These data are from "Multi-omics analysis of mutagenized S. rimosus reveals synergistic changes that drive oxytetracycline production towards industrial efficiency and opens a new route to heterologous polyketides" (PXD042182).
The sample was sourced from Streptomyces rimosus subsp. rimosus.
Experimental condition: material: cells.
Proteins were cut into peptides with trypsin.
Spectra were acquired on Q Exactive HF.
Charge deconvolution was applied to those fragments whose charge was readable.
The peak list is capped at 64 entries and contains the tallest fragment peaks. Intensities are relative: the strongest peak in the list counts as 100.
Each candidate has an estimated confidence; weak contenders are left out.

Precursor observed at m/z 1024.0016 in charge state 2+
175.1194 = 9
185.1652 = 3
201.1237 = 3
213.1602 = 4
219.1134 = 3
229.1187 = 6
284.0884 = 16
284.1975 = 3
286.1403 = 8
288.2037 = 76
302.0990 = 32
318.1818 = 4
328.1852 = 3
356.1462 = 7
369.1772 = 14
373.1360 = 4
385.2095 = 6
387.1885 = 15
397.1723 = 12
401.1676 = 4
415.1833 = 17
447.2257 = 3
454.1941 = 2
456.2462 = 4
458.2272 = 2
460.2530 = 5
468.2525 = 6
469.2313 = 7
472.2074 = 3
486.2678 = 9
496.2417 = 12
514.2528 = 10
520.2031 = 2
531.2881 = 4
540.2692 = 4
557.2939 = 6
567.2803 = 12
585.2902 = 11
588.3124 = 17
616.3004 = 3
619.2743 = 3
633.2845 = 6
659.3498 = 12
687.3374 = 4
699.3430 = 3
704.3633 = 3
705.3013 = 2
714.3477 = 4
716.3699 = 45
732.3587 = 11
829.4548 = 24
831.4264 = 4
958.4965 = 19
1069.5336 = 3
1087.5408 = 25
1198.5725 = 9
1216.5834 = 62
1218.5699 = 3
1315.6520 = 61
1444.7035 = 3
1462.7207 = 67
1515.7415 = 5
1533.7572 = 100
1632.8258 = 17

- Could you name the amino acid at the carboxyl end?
  Arginine, written R.

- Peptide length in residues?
  It has 20 residues.

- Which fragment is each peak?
  y1 (175.1194), LV-CO internal (185.1652), DL-CO internal (201.1237), LV internal (213.1602), AF internal (219.1134), DL internal (229.1187), b3-H2O (284.0884), LVA internal (284.1975), GDL internal (286.1403), y2 (288.2037), b3 (302.0990), VAF internal (318.1818), DLV internal (328.1852), GDLV internal (385.2095), a4 (387.1885), b4-H2O (397.1723), b4 (415.1833), AFVE internal (447.2257), y4 (460.2530), b5-H2O (496.2417), b5 (514.2528), y5 (531.2881), a6 (557.2939), b6-H2O (567.2803), b6 (585.2902), y6 (588.3124), y7 (659.3498), y8-NH3 (699.3430), a7 (704.3633), b7-H2O (714.3477), y8 (716.3699), b7 (732.3587), y9 (829.4548), b8 (831.4264), y10 (958.4965), y11-H2O (1069.5336), y11 (1087.5408), y12-H2O (1198.5725), y12 (1216.5834), y13 (1315.6520), y14-H2O (1444.7035), y14 (1462.7207), y15-H2O (1515.7415), y15 (1533.7572), y16 (1632.8258)

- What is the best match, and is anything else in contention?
  EGDLVAFVEEEIGAGAGDIR - 0.99

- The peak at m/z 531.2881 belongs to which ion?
  The ion y5 accounts for m/z 531.2881: the last 5 residues (AGDIR), charge 1+.

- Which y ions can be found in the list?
  y1, y2, y4, y5, y6, y7, y8, y9, y10, y11, y12, y13, y14, y15 and y16.

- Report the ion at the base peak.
  Peak at m/z 1533.7572, assigned y15: the last 15 residues (AFVEEEIGAGAGDIR), charge 1+.